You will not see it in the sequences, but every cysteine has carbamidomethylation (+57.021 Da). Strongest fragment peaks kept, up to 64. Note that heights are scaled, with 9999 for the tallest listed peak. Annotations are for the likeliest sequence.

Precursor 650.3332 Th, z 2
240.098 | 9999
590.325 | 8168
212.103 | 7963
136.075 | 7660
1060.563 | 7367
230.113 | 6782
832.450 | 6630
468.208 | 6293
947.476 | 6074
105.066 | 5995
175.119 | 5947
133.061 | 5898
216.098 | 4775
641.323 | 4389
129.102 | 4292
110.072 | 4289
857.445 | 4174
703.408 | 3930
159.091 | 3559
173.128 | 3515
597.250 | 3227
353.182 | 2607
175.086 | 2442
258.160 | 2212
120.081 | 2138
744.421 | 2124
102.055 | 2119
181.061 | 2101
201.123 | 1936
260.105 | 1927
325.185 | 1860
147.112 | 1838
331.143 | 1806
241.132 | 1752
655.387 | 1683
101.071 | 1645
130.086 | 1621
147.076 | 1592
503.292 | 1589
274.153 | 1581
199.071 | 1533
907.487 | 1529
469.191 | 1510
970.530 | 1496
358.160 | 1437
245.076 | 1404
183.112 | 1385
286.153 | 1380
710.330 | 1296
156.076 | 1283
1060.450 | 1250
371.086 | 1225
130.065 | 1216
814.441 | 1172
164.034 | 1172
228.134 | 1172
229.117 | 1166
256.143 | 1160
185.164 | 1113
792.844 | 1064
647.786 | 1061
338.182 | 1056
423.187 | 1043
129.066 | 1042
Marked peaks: {"y1 +R": 175.119, "y4 +TNI": 503.292, "y5 +S": 590.325, "y6 +I": 703.408, "y7 +E": 832.450, "y8 +D": 947.476, "y9 +L": 1060.563, "b2 +QE(-h2o)": 240.098, "b3 +L": 353.182, "b4 +D": 468.208, "b5 +E": 597.250, "b6 +I": 710.330, "y7-H2O": 814.441, "a1": 101.071, "a2": 212.103, "a3": 325.185, "precursor-H2O²⁺": 641.323, "internal IS-CO": 173.128, "internal IS-H2O": 183.112, "internal IS": 201.123, "internal TN": 216.098, "internal NI": 228.134, "internal LD": 229.117, "internal DE": 245.076, "internal LDE": 358.160, "internal E(-h2o)LDE": 469.191, "imm(E)": 102.055}
Best candidate: QE(-h2o)LDEISTNIR - 90%
Calculated monoisotopic mass: 1298.6466 Da | Observed mass: 1298.652 Da | Residues the ladder does not order: Q1-E2, T8-I10

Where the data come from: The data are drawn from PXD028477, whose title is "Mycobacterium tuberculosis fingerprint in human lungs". The study's record names Homo sapiens and Mycobacterium tuberculosis H37Rv. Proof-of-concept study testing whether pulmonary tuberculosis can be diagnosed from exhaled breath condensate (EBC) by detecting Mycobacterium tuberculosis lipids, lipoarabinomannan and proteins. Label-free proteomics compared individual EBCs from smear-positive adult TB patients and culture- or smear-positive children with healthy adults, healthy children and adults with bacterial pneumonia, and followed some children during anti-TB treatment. Sample conditions: material: exhaled breath condensate; extract: total protein, trypsin digest. The digestion used trypsin. Note that the instrument was Q Exactive HF-X.